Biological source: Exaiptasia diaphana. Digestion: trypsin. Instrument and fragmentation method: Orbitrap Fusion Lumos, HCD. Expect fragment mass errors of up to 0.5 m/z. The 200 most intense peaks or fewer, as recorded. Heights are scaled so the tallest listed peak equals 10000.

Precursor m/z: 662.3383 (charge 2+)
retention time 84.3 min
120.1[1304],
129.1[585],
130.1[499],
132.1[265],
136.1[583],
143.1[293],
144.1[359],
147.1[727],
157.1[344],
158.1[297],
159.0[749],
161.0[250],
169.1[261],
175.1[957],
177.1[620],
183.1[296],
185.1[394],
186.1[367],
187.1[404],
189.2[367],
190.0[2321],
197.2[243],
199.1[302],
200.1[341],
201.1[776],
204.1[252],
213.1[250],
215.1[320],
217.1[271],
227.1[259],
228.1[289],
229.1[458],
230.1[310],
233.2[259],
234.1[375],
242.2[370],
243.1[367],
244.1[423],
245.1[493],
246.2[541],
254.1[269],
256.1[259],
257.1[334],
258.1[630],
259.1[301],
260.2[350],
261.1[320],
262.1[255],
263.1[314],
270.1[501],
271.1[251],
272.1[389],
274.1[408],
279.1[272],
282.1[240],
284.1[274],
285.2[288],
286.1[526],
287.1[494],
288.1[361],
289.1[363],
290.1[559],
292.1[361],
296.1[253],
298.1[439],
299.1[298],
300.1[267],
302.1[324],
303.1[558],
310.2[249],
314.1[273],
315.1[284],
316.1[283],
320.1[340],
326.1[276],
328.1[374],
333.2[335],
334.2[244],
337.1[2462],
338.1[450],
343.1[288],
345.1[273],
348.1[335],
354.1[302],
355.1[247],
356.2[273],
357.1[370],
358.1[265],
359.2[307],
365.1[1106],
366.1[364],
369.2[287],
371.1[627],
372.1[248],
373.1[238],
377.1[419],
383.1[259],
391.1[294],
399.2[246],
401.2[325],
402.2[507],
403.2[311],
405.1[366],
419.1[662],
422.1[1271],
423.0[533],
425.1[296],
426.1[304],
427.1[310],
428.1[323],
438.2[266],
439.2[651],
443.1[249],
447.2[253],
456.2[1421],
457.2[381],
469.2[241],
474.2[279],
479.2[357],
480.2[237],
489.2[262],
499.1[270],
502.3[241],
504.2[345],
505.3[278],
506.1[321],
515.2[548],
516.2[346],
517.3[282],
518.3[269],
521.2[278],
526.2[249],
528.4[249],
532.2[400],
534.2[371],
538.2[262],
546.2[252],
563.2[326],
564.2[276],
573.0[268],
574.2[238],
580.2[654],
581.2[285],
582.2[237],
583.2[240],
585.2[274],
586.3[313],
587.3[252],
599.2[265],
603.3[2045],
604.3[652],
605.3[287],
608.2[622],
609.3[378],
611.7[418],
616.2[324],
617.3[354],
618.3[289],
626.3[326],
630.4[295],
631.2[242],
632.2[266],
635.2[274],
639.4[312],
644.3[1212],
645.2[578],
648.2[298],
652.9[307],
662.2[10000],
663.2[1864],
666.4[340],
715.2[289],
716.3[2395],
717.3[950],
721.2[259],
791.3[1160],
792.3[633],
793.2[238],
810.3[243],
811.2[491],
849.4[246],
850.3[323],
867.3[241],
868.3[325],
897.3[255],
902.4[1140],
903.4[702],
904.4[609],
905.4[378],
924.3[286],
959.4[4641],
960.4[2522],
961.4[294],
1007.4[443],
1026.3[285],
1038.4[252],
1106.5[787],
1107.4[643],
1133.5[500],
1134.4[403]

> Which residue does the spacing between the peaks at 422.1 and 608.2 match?
Gap: 186.1 | Match: tryptophan (W) | Residue mass: 186.1

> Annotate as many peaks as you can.
120.1 → imm F
159.0 → imm W
175.1 → y1
190.0 → a1
270.1 → y2-H2O
337.1 → a2
359.2 → y3
365.1 → b2
366.1 → b2 isotope
422.1 → b3
439.2 → y4-NH3
456.2 → y4
457.2 → y4 isotope
580.2 → a4
603.3 → y5
604.3 → y5 isotope
608.2 → b4
716.3 → y6
717.3 → y6 isotope
721.2 → b5
850.3 → b6-H2O
868.3 → b6
902.4 → y7
903.4 → y7 isotope
959.4 → y8
960.4 → y8 isotope
1106.5 → y9
1107.4 → y9 isotope

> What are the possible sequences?
(cam)-C(cam)FGWIFPALR - 0.85; or none of these - 0.15

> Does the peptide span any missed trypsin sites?
No missed cleavages.